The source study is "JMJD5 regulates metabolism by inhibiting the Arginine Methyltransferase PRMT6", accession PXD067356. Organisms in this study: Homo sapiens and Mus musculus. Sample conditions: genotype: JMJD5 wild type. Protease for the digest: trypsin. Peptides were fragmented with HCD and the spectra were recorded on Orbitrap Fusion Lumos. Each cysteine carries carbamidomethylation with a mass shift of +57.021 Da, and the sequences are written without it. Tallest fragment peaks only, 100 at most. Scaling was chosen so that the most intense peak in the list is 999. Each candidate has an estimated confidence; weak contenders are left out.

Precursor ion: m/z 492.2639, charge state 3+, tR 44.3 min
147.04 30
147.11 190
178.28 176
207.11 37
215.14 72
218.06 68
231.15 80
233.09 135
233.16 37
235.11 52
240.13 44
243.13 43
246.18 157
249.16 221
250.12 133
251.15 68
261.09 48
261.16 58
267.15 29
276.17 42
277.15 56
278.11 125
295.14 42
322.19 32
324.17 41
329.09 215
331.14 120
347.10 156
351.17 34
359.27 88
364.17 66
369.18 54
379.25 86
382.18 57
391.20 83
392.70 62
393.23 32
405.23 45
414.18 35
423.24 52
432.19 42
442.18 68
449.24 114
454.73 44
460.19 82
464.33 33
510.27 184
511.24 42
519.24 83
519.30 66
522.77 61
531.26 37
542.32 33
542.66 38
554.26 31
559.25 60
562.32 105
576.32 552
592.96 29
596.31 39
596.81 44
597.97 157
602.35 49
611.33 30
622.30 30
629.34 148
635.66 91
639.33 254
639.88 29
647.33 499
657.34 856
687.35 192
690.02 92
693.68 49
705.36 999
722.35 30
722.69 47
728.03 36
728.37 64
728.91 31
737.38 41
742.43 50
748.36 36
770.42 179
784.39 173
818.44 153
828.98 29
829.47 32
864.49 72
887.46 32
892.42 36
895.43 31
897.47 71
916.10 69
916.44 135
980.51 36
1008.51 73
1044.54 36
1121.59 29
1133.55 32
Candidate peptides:
- KFFSFIEGCLVK (very strong, 99%)
Modified residues: only the fixed ones | Formula: C71H107N15O17S | Theoretical neutral mass: 1473.7690 Da | Explained intensity: 53% | Neutral mass: 1473.770 Da
Fragment assignments: 147.11 (y1); 246.18 (y2); 359.27 (y3); 519.30 (y4); 576.32 (y5); 705.36 (y6); 818.44 (y7); 276.17 (b2); 423.24 (b3); 510.27 (b4); 657.34 (b5); 770.42 (b6); 687.35 (y6-H2O); 405.23 (b3-H2O); 639.33 (b5-H2O); 629.34 (a5); 742.43 (a6); 207.11 (internal-FS-CO); 215.14 (internal-IE-CO); 218.06 (internal-GC); 233.16 (internal-FI-CO); 235.11 (internal-FS); 243.13 (internal-IE); 261.16 (internal-FI); 267.15 (internal-FF-CO); 295.14 (internal-FF); 329.09 (internal-EGC-H2O); 331.14 (internal-GCL); 347.10 (internal-EGC); 364.17 (internal-FFS-H2O); 382.18 (internal-FFS); 460.19 (internal-IEGC)